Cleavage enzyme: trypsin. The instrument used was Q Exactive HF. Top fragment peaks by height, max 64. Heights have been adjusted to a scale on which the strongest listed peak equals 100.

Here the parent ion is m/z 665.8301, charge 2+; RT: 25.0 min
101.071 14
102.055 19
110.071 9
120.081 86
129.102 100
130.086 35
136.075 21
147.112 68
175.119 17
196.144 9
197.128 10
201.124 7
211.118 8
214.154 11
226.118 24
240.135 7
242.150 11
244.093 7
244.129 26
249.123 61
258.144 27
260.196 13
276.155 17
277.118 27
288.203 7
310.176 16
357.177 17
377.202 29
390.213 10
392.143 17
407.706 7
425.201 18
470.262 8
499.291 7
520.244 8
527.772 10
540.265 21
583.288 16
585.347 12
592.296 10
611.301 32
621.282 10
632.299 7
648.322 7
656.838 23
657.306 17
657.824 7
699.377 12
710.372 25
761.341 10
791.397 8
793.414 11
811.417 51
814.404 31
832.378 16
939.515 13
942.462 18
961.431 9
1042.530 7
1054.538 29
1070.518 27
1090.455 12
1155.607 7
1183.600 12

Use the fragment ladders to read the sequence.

Since the precursor at m/z 665.8301 has charge 2+, its neutral mass is 1329.646 Da.

y ladder, starting at 19.018 for water plus a proton, read from the C-terminus:
y1 147.112: +128.094 = K
y2 276.155: +129.043 = E
y3 377.202: +101.047 = T
y4 540.265: +163.063 = Y
y5 611.301: +71.036 = A
y6 710.372: +99.071 = V
y7 811.417: +101.045 = T
y8 939.515: +128.098 = K
y9 1054.538: +115.023 = D
The last y ion falls 276.11 short of MH+, which corresponds to a gap, perhaps E + F

Start at 1.007 (a proton) and follow the b series from the N-terminus:
b2 277.118: +276.111 = a gap, perhaps E + F
b3 392.143: +115.025 = D
b4 520.244: +128.101 = K
b5 621.282: +101.038 = T
b7 791.397: +170.115 = a gap, perhaps A + V, or G + L/I

These steps get as far as <276.111>DKTVAYTEK, leaving the gaps open.

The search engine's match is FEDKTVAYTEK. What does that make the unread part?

276.111 Da is FE, whose residues add up to 276.111.
Whole peptide: calculated 1329.645 Da, measured 1329.646.

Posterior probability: 99%
Matched peaks: 129.10 = y1-H2O, 120.08 = immonium F, 147.11 = y1, 249.12 = a2, 811.42 = y7, 130.09 = y1-NH3, 611.30 = y5, 377.20 = y3, 1054.54 = y9, 277.12 = b2, 258.14 = y2-H2O, 244.13 = DK internal, 710.37 = y6, 136.08 = immonium Y, 540.27 = y4, 102.06 = immonium E, 276.16 = y2, 657.31 = parent-NH3++, 392.14 = b3, 583.29 = y10-H2O++, 939.52 = y8, 793.41 = y7-H2O, 621.28 = b5, 527.77 = y9++, 592.30 = y10++, 520.24 = b4, 791.40 = b7, 470.26 = y8++, 201.12 = TV internal
Probable co-eluting peptide: QLEEAEEEAQR [z=2] - 175.12 = y1, 242.15 = b2, 632.30 = y5, 761.34 = y6, 832.38 = y7, 1090.46 = y9